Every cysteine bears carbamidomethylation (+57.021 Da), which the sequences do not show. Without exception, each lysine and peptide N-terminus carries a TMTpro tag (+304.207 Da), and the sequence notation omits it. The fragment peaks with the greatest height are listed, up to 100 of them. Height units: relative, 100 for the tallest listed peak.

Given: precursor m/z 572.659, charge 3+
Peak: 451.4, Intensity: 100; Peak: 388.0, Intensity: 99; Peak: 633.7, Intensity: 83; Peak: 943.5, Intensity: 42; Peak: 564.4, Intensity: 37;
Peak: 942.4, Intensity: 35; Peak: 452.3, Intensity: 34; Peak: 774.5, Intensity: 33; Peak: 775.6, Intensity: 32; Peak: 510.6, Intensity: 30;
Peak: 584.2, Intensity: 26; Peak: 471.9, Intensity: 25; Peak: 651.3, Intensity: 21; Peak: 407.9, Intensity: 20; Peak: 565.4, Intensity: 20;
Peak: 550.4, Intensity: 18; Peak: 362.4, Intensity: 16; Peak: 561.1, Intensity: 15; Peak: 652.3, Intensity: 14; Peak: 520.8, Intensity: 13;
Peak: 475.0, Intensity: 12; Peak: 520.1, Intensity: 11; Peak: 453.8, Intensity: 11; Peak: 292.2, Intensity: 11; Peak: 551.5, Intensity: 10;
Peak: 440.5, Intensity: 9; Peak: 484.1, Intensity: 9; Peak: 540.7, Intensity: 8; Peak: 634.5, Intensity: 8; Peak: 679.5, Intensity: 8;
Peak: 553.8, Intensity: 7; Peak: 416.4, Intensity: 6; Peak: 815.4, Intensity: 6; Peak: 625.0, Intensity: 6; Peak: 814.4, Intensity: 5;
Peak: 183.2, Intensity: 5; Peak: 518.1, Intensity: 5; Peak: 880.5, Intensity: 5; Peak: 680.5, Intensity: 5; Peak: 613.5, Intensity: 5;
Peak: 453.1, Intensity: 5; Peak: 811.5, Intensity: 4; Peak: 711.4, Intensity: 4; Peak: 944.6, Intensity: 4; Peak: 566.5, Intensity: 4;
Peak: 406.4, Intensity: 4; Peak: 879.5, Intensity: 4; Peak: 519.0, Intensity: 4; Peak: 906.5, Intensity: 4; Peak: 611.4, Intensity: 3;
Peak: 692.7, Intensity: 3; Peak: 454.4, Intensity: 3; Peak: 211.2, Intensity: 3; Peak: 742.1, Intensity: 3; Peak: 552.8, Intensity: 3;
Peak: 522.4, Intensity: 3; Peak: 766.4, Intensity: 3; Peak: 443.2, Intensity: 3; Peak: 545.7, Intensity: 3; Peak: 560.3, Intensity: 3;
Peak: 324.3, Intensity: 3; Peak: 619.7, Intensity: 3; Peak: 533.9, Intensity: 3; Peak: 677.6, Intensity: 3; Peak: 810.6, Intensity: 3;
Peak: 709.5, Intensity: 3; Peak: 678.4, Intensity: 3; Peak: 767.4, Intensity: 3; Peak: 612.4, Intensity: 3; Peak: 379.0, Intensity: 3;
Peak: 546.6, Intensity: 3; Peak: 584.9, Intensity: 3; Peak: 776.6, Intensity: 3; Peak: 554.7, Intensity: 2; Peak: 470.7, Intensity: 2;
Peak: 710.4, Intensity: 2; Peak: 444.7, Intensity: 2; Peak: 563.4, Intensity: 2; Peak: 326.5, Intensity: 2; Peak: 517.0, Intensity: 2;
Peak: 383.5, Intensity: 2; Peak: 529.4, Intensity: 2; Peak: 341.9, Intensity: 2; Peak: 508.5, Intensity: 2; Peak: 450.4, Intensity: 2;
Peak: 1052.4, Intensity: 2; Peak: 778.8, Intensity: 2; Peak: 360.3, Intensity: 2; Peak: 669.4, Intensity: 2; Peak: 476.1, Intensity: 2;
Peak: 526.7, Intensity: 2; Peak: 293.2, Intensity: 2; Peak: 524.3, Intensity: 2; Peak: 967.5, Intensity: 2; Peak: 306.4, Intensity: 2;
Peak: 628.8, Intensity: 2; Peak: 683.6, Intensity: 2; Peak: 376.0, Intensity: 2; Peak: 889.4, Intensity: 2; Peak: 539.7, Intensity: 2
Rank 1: DACYQPIIK (99%)
Modifications: only the fixed ones | Theoretical neutral mass: 1714.9573 Da | Bonds covered: 7 of 8 | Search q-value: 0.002 | Protein: Carnosine N-methyltransferase (CARNMT1, Q8N4J0) | Protein positions: 178-186 | Observed mass: 1714.955 Da
Peak annotations: 388.0 y4²⁺, 407.9 b4²⁺, 451.4 y1, 452.3 y1 iso1, 471.9 b5²⁺, 564.4 y2, 613.5 y7²⁺, 633.7 b8²⁺, 651.3 b3, 677.6 y3, 774.5 y4, 814.4 b4, 942.4 b5

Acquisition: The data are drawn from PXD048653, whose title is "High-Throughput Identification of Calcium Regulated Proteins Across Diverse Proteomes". Source species: Homo sapiens. Recorded for this sample: strain: HEK293T; material: cell lysate, soluble fraction after heating; treatment: thermal gradient 42-62 °C (PISA); fraction: 3. Protein cleavage by trypsin. Acquisition: CID on Orbitrap Eclipse. Fragment m/z values are accurate only to about 0.5.